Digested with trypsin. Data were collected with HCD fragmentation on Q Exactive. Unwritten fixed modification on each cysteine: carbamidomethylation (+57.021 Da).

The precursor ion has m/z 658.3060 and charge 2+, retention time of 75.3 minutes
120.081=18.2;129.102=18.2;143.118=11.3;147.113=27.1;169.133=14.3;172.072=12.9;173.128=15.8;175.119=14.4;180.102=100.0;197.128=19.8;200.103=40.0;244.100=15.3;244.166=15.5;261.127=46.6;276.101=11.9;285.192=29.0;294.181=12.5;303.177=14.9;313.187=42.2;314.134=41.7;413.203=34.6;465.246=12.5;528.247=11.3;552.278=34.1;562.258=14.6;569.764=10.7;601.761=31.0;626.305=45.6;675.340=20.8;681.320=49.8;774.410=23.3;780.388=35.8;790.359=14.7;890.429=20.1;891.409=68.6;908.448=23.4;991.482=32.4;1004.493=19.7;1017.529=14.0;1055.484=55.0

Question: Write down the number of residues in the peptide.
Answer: Its length is 11 residues.

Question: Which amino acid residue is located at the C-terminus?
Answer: The residue is lysine (K).

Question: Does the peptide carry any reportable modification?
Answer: Yes. Present: oxidation on M2 and oxidation on M3.

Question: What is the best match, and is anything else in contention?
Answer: LM(+15.99)M(+15.99)QVESGNFK
Assignment confidence: 0.99

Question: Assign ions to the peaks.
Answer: F immonium = 120.081, y1-H2O+ = 129.102, y1+ = 147.113, GN internal = 172.072, b2-CH4SO+ = 197.128, b2+ = 261.127, M(+15.99)Q internal = 276.101, y2+ = 294.181, y4+ = 465.246, y9++ = 528.247, y5+ = 552.278, y10-CH4SO++ = 569.764, y10++ = 601.761, precursor-CH4SO++ = 626.305, y6+ = 681.320, y7+ = 780.388, y8-H2O+ = 890.429, y8+ = 908.448, y9-CH4SO+ = 991.482, y9+ = 1055.484

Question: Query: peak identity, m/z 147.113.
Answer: m/z 147.113 is labelled y1+, which refers to the last residue (K), charge 1+.

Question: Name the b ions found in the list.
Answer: b2.

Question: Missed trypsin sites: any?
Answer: Zero missed sites.